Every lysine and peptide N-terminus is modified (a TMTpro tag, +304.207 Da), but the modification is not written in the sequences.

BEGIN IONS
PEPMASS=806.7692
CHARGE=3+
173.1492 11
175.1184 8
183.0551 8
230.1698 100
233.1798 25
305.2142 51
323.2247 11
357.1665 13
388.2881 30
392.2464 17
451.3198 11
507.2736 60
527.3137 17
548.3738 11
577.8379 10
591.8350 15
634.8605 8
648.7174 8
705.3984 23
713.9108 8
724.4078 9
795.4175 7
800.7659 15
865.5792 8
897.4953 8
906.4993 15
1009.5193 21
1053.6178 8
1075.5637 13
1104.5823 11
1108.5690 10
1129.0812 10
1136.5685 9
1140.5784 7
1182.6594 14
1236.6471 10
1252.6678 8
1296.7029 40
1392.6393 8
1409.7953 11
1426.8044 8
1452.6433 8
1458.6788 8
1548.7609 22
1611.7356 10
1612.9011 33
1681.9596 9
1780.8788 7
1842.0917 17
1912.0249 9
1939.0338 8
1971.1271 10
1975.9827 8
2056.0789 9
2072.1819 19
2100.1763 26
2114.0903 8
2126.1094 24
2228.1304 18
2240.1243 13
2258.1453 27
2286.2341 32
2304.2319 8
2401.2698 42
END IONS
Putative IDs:
1) SDKNENLKEEADN	99%
Mods: only the fixed ones; Formula: C83[13C]21H171N21[15N]6O37; Monoisotopic mass: 2417.2856 Da; Precursor error: +0.1 ppm; Bond coverage: 10 of 12; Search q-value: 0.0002; Residues the ladder does not order: K3-N4, A11-D12
Peaks accounted for: [(305.2142, "cleaved tag"), (392.2464, "b1"), (507.2736, "b2"), (527.3137, "b4^2+"), (591.8350, "b5^2+"), (705.3984, "b7^2+"), (800.7659, "p-H2O^3+"), (1009.5193, "y6"), (1053.6178, "b4"), (1104.5823, "y7-H2O"), (1182.6594, "b5"), (1236.6471, "y8"), (1296.7029, "b6"), (1409.7953, "b7"), (1842.0917, "b8"), (1912.0249, "y11"), (1971.1271, "b9"), (2072.1819, "a10"), (2100.1763, "b10"), (2286.2341, "b12")]

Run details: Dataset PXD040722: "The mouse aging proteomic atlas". Sample: Mus musculus. The sample: strain: C57BL/6J; genotype: wild type; mixed in run: ages 6, 15, 24 and 30 months. The protein sample was treated with trypsin for digestion. Data were collected on Orbitrap Fusion Lumos.